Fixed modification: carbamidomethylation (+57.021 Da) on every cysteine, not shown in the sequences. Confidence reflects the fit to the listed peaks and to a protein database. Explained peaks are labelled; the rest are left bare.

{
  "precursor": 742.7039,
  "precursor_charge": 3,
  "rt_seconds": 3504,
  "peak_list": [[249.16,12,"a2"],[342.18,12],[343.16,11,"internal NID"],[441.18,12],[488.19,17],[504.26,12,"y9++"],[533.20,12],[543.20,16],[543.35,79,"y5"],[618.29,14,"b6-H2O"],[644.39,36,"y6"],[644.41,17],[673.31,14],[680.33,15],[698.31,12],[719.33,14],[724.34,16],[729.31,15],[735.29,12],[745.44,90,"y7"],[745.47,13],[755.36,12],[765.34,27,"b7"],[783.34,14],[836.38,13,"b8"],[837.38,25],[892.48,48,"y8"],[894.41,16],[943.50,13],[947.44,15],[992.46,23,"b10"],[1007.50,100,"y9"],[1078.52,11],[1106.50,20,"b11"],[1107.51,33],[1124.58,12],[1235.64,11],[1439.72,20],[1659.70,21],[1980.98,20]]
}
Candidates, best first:
1) YITGSNEAGVNIDM[Oxidation]TTPVTVK (90%)
Mods: oxidation on M14 | Calculated monoisotopic mass: 2225.0886 Da | Matched intensity: 54% | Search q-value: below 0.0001 | Order not shown by the fragments: Y1-E7, G9-V10, P17-K21

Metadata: enzyme=trypsin. Note that the instrument was timsTOF Pro.